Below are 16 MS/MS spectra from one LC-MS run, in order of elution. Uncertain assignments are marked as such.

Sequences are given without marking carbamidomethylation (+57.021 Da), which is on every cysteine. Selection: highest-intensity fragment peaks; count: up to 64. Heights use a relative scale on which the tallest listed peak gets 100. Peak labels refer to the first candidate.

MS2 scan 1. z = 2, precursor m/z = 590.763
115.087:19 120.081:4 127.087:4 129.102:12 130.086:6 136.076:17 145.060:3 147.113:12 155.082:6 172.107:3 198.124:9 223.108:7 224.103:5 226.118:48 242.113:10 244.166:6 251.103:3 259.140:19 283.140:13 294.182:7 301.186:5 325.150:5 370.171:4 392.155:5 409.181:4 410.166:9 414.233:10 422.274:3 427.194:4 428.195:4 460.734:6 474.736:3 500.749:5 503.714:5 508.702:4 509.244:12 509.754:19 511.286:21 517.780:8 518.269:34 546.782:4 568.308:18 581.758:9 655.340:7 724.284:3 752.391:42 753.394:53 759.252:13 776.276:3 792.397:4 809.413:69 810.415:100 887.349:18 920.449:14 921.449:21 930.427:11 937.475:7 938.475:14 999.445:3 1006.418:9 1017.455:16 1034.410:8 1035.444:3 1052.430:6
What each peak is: 887.35 b8 | 136.08 immonium Y | 1017.46 y9 | 759.25 b7 | 147.11 y1 | 129.10 y1-H2O | 930.43 y8 | 1006.42 a9 | 581.76 precursor-H2O++ | 1034.41 b9 | 223.11 a2 | 294.18 y2 | 130.09 y1-NH3 | 508.70 b9-H2O++ | 428.20 y7-H2O++ | 120.08 immonium F | 999.45 y9-H2O | 422.27 y3 | 251.10 b2
ID: YSGQEGDKFK + a sodium ion in place of a proton (+21.982 Da) (site open) - 90%
Observed mass: 1179.511 Da

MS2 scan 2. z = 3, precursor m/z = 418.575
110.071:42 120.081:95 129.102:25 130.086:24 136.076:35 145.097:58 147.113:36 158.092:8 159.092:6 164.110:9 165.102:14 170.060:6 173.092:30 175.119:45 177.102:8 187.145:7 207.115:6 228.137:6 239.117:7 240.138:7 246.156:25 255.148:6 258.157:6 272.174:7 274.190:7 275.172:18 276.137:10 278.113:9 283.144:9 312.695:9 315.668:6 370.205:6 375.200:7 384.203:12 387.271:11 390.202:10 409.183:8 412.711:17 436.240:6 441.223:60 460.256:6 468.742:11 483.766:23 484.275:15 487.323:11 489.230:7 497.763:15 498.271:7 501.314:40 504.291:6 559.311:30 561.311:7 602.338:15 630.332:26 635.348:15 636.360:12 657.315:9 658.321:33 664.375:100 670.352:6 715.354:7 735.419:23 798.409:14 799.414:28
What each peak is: 120.08 immonium F | 441.22 b9++ | 110.07 immonium H | 147.11 y1 | 630.33 b6 | 129.10 y1-H2O | 130.09 y1-NH3 | 735.42 y8-NH3 | 412.71 b8++ | 497.76 b10++ | 484.28 b4-H2O | 602.34 a6 | 384.20 b7++ | 487.32 y5 | 276.14 FGA internal | 312.70 y6++ | 375.20 b7-H2O++ | 187.15 y3++ | 258.16 b2 | 315.67 b6++
ID: RTPFGAHGGLLK - 75%; or another sequence or form - 25%
Observed mass: 1252.703 Da

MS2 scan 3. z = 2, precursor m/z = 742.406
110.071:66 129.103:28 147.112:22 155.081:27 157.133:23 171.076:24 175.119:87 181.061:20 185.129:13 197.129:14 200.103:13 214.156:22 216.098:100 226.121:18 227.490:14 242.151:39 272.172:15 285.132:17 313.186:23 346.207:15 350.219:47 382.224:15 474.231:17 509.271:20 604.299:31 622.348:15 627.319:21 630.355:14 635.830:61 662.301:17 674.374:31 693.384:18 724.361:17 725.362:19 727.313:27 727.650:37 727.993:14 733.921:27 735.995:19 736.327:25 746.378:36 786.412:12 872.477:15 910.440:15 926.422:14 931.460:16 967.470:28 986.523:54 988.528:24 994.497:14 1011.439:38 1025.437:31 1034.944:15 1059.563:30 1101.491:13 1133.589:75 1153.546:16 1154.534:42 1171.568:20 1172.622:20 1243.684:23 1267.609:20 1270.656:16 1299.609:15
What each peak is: 175.12 y1 | 1133.59 y9 | 110.07 immonium H | 635.83 y10++ | 986.52 y8 | 350.22 b3 | 627.32 y10-NH3++ | 1270.66 y10 | 872.48 y7 | 272.17 y2 | 630.36 y5
ID: VLHFNEITEKPR via the M+1 peak - 99%
Chemical formula: C67H107N19O19 | Share of listed intensity explained: 28% | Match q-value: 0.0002 | Observed mass: 1482.797 Da (M+1 peak)

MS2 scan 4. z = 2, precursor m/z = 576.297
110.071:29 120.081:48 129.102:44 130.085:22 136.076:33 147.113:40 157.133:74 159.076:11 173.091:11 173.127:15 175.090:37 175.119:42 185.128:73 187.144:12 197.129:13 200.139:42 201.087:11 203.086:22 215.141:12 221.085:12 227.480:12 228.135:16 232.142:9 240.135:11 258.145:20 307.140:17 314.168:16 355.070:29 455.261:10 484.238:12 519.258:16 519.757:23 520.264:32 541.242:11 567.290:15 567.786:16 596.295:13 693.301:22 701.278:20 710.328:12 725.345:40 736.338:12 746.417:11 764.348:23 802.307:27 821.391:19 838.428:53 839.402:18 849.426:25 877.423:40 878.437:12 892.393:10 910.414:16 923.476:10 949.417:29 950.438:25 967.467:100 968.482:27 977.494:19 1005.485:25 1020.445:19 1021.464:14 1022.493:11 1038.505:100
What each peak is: 1038.51 y9 | 967.47 y8 | 157.13 a2 | 185.13 b2 | 838.43 y7 | 129.10 y1-H2O | 725.35 y6 | 147.11 y1 | 877.42 b8 | 849.43 a8 | 950.44 y8-NH3 | 1005.49 b9 | 764.35 b7 | 519.76 y9++ | 693.30 b6 | 130.09 y1-NH3 | 258.15 y2-NH3 | 977.49 a9 | 821.39 y7-NH3 | 567.79 precursor-NH3++ | 314.17 b3 | 567.29 precursor-H2O++ | 596.30 y5 | 484.24 y8++ | 173.09 AE-CO internal | 201.09 AE internal
ID: LAELEDALQK, carrying a sodium ion in place of a proton (+21.982 Da) at an undetermined site - 90%
Observed mass: 1150.579 Da

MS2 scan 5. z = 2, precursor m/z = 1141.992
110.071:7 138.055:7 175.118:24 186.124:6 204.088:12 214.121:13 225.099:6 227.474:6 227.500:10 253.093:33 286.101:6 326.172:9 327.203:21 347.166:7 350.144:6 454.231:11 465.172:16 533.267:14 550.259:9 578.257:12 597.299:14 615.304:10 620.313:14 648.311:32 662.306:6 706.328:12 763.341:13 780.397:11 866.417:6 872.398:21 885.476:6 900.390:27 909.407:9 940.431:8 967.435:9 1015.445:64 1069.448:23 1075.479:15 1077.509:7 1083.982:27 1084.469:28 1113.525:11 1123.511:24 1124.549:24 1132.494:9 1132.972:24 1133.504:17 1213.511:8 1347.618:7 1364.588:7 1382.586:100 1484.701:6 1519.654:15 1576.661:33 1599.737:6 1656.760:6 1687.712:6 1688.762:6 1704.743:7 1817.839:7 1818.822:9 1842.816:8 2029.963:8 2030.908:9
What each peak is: 1382.59 y12 | 1015.45 y18++ | 253.09 b2 | 1576.66 y14 | 648.31 PDLQGH internal | 900.39 b8 | 1083.98 y19++ | 175.12 y1 | 1132.97 precursor-NH3++ | 1069.45 y9 | 872.40 a8 | 465.17 b4 | 1519.65 y13 | 1075.48 y19-NH3++ | 533.27 y5 | 763.34 b7 | 578.26 b5 | 706.33 b6 | 454.23 PDLQ internal | 1132.49 precursor-H2O++ | 326.17 PDL internal | 909.41 y16++ | 550.26 a5 | 1213.51 b11 | 940.43 y8 | 347.17 y3 | 110.07 immonium H | 1817.84 y16 | 1364.59 y12-H2O | 1704.74 y15 | 225.10 a2 | 350.14 b3 | 662.31 y6 | 1687.71 y15-NH3
ID: DHPDLQGHPTDEMFESVGDR via the M+1 peak - 99%
Chemical formula: C95H140N28O36S | Share of listed intensity explained: 66% | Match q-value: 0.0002 | Observed mass: 2281.969 Da (M+1 peak)

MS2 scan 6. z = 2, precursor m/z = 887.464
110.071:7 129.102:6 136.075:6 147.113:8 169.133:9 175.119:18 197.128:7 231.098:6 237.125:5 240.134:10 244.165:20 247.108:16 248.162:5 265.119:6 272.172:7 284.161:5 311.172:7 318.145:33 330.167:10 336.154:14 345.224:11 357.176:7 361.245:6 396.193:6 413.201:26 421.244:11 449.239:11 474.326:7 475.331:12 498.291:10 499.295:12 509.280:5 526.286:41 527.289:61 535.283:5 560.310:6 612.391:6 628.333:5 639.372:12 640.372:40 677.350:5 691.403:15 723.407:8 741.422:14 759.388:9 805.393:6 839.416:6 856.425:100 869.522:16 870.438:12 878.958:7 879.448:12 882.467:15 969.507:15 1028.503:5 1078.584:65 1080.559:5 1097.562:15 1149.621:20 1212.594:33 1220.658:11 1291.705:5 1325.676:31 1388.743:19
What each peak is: 856.43 y8 | 1212.59 y11 | 318.15 b3-H2O | 1325.68 y12 | 175.12 y1 | 247.11 b2-H2O | 969.51 y9 | 1097.56 y10 | 336.15 b3 | 449.24 b4 | 421.24 a4 | 110.07 immonium H | 357.18 LN[Deamidated]Q internal | 136.08 immonium Y | 265.12 b2 | 677.35 b6 | 237.13 a2 | 535.28 y5
ID: YTAILN[Deamidated]QIPSHSSSVR - 99%
Chemical formula: C77H124N22O26 | Share of listed intensity explained: 35% | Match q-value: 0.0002 | Observed mass: 1772.913 Da

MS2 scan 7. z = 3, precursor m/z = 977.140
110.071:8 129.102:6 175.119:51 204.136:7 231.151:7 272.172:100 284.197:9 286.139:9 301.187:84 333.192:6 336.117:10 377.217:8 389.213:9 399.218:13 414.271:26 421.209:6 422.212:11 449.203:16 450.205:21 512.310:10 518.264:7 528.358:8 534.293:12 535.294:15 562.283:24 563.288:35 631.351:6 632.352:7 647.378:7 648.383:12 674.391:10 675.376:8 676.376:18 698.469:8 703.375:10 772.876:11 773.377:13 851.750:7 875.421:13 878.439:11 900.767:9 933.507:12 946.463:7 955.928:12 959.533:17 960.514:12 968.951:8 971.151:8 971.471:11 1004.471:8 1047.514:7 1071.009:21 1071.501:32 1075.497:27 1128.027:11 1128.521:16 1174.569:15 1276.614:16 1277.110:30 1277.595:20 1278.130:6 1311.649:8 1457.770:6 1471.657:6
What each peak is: 175.12 y1 | 1277.11 y24++ iso1 | 1075.50 y10 | 1071.01 y20++ | 1128.52 y21++ iso1 | 1276.61 y24++ | 1174.57 y11 | 875.42 y8 | 1128.03 y21++ | 674.39 b6 | 703.38 y6 | 286.14 PST internal | 389.21 y3 | 110.07 immonium H | 1004.47 y9 | 971.15 precursor-NH3+++ | 1311.65 y12 | 377.22 b3 | 1047.51 b20-NH3++ | 1471.66 y13 | 1457.77 b14
ID: KTFPTVNPSTGDVICHVAEGDKADVDR via the M+1 peak - 85%; or another sequence or form - 15%
Chemical formula: C124H198N36O44S | Share of listed intensity explained: 30% | Observed mass: 2928.398 Da (M+1 peak)

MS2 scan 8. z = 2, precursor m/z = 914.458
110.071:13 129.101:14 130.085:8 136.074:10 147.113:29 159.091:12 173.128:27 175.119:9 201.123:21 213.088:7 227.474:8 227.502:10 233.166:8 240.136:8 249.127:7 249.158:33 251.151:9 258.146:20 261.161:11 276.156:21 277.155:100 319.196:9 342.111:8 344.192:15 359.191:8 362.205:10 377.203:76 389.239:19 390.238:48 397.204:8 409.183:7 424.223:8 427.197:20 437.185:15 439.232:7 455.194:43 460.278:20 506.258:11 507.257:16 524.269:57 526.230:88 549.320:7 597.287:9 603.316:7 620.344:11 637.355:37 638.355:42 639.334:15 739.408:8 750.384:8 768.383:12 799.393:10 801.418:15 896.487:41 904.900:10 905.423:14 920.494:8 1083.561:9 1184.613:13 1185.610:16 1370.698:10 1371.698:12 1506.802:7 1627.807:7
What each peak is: 147.11 y1 | 173.13 a2 | 201.12 b2 | 1185.61 y11 | 1371.70 y12 | 159.09 immonium W | 136.07 immonium Y | 130.09 y1-NH3 | 750.38 y14++ | 1627.81 y16 | 439.23 b6-H2O
ID: TVAGGAWTYN[Deamidated]TTSAVTVK - 45%; or another sequence or form - 55%
Observed mass: 1826.901 Da

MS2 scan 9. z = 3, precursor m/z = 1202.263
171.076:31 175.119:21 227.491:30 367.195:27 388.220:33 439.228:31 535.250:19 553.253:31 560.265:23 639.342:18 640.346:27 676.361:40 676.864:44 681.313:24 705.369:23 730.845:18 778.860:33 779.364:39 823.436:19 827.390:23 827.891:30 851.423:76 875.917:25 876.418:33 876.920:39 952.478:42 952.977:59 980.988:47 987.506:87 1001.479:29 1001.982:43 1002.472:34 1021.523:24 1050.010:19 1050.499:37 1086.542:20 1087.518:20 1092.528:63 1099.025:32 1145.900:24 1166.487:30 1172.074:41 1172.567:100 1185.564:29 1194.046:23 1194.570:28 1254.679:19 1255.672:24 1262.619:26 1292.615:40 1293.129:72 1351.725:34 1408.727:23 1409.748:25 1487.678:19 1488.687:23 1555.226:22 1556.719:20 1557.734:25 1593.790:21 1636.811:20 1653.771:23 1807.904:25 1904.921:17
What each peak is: -
ID: unknown
Observed mass: 3603.767 Da

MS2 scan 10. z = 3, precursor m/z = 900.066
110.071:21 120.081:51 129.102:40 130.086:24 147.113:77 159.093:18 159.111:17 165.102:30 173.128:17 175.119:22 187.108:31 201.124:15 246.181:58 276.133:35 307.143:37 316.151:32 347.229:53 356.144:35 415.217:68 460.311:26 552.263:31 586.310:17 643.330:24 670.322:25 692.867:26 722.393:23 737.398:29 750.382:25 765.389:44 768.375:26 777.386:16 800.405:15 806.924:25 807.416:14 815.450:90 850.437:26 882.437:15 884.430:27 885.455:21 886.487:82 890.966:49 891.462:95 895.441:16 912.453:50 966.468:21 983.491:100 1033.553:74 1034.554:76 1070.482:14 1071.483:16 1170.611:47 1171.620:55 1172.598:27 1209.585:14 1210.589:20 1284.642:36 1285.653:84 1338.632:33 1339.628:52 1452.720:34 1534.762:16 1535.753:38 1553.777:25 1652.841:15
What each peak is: 147.11 y1 | 120.08 immonium F | 129.10 y1-H2O | 307.14 y2 | 276.13 b2 | 130.09 y1-NH3 | 110.07 immonium H | 159.09 immonium W | 800.41 y7
ID: FQGQWGTVCDDNFNLDHASVVCK via the M+1 peak - 55%; or another sequence or form - 45%
Observed mass: 2697.176 Da (M+1 peak)

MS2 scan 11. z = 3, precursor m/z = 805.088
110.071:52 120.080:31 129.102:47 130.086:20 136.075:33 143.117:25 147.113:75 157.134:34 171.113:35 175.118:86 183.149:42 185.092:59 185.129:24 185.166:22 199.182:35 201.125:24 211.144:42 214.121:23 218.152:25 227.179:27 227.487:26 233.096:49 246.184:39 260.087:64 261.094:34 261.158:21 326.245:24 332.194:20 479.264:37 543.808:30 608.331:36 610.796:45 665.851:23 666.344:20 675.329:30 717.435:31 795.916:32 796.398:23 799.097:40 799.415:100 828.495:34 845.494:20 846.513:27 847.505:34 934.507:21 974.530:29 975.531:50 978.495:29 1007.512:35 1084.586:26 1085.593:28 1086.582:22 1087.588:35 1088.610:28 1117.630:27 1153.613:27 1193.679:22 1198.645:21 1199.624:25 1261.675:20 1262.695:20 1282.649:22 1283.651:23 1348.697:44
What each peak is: 799.42 precursor-NH3+++ | 175.12 y1 | 110.07 immonium H | 610.80 b11++ | 799.10 precursor-H2O+++ | 171.11 b2 | 828.50 y8 | 675.33 b12++ | 143.12 a2 | 665.85 y12++ | 1193.68 y11
ID: AVLSAEQLRDDEVHAGLGELLR, carrying a sodium ion in place of a proton (+21.982 Da) at an undetermined site - 35%; or another sequence or form - 65%
Observed mass: 2412.242 Da

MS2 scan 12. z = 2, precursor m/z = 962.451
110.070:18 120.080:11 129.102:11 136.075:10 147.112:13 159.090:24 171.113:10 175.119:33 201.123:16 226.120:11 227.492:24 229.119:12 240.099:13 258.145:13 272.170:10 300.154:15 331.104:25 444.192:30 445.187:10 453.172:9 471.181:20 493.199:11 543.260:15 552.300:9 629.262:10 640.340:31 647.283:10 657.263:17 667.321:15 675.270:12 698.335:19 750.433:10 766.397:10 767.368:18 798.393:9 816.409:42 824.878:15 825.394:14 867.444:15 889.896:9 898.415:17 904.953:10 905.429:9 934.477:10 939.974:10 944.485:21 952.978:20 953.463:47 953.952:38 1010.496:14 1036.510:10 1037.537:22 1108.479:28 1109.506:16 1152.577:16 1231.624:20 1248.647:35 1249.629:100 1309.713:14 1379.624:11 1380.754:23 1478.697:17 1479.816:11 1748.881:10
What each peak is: 1249.63 y11 | 953.95 precursor-NH3++ | 159.09 immonium W | 1037.54 y9 | 471.18 b6-H2O | 1231.62 y11-H2O | 657.26 b7-H2O | 1152.58 y10 | 667.32 y5 | 867.44 y7 | 147.11 y1 | 258.15 y2-H2O | 675.27 b7 | 129.10 y1-H2O | 136.08 immonium Y | 766.40 y6 | 552.30 y4
ID: ETGSGGWPN[Deamidated]GLTVDYLEK - 90%
Chemical formula: C85H126N20O31 | Share of listed intensity explained: 32% | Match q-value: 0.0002 | Observed mass: 1922.887 Da

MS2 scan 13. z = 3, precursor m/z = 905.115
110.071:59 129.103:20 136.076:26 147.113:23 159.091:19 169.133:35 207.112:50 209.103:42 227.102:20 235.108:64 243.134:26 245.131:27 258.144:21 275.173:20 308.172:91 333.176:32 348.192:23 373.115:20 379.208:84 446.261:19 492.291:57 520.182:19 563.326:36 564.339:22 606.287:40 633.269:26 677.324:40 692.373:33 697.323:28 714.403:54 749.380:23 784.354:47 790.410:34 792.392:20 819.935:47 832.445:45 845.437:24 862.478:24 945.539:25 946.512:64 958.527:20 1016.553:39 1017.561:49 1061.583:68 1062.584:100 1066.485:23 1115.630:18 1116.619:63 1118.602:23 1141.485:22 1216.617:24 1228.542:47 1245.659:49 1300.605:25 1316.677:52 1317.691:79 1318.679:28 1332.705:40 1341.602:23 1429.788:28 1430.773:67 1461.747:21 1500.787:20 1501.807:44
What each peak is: 110.07 immonium H | 714.40 y6 | 136.08 immonium Y | 1300.61 b10 | 1216.62 y10 | 845.44 y7 | 147.11 y1 | 258.14 b2 | 958.53 y8 | 129.10 y1-H2O | 159.09 immonium W
ID: EKVWAHYEEQPVEELMPVLEEK via the M+1 peak - 85%; or another sequence or form - 15%
Chemical formula: C123H186N28O39S | Share of listed intensity explained: 13% | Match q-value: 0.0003 | Observed mass: 2712.323 Da (M+1 peak)

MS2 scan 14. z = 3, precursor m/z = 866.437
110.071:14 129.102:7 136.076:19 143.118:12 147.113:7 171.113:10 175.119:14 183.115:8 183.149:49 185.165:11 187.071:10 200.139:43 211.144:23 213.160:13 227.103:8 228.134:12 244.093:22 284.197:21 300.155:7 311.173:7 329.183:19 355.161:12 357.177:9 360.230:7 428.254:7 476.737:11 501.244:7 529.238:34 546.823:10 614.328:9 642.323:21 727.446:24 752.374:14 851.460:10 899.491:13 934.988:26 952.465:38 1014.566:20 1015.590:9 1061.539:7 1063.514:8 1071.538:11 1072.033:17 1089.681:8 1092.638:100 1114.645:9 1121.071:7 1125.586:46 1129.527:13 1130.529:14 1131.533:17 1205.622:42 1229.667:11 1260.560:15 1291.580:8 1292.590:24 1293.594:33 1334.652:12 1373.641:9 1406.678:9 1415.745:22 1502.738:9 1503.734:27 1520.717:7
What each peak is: 934.99 y16++ | 727.45 y7 | 244.09 b3 | 1415.75 y12 | 329.18 a4 | 1072.03 y19++ iso1 | 175.12 y1 | 1229.67 y11 | 1071.54 y19++ | 187.07 b2 | 1114.65 y10 | 357.18 b4 | 1121.07 y20++
ID: GEGIVN[Deamidated]GTPEQVWDCVKPLAGTLR - 90%
Chemical formula: C113H181N31O37S | Share of listed intensity explained: 18% | Observed mass: 2596.289 Da

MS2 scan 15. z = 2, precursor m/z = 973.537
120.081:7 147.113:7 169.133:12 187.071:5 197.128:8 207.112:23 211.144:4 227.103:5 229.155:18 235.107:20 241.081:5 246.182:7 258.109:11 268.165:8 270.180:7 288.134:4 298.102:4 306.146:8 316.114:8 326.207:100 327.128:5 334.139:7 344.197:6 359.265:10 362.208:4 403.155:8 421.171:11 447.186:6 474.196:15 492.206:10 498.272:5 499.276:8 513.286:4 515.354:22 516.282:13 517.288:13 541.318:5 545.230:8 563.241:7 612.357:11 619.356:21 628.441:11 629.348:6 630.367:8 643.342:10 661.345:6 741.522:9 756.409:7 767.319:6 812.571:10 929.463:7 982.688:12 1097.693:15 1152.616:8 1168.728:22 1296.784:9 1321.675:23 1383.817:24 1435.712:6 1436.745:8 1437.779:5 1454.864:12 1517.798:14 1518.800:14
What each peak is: 1383.82 y14 | 207.11 a2 | 515.35 y5 | 1168.73 y12 | 235.11 b2 | 229.16 y2-NH3 | 474.20 b5-H2O | 1097.69 y11 | 1454.86 y15 | 628.44 y6 | 421.17 b4 | 258.11 ADA internal | 359.27 y3 | 492.21 b5 | 1296.78 y13 | 741.52 y7 | 545.23 b6-H2O | 306.15 b3 | 147.11 y1 | 120.08 immonium F | 246.18 y2 | 563.24 b6 | 270.18 IGV internal | 334.14 FAD internal | 187.07 AD internal | 288.13 b3-H2O
ID: SFADAASQADGLALIGVLVK - 99%
Chemical formula: C87H144N22O28 | Share of listed intensity explained: 43% | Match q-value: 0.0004 | Observed mass: 1945.059 Da

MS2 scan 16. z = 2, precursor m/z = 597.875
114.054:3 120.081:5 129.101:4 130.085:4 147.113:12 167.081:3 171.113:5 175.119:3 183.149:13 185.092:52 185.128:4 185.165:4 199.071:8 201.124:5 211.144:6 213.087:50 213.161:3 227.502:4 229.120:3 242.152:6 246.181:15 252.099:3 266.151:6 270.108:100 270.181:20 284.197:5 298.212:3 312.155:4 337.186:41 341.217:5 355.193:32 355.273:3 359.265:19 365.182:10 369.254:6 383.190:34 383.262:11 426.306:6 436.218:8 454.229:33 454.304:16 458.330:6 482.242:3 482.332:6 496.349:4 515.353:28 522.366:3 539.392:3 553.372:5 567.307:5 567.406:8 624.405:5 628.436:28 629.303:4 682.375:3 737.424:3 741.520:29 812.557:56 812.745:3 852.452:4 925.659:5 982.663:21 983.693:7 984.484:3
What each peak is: 270.11 b3 | 812.56 y8 | 185.09 a2 | 213.09 b2 | 383.19 b4 | 454.23 b5 | 741.52 y7 | 515.35 y5 | 628.44 y6 | 982.66 y10 | 270.18 IGV internal | 359.27 y3 | 246.18 y2 | 147.11 y1 | 383.26 LIGV internal | 365.18 b4-H2O | 436.22 b5-H2O | 458.33 y4 | 242.15 GLA internal | 567.31 b6 | 171.11 GL internal | 284.20 LIG internal | 185.17 VL-CO internal | 129.10 y1-H2O | 130.09 y1-NH3 | 185.13 LA internal | 252.10 b3-H2O | 213.16 VL internal | 298.21 LAL internal | 737.42 b8
ID: [Delta:H(2)C(2)]-ADGLALIGVLVK - 75%; or another sequence or form - 25%
Observed mass: 1193.735 Da

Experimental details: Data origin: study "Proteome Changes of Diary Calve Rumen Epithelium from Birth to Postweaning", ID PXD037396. The sample was obtained from Bos taurus. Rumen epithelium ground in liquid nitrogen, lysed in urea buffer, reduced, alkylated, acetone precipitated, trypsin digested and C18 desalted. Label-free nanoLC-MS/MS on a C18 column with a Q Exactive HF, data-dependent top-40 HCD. Sample conditions: strain: Holstein; material: rumen epithelium. Enzyme: trypsin. The measurements used Q Exactive HF as the mass spectrometer and HCD for fragmentation.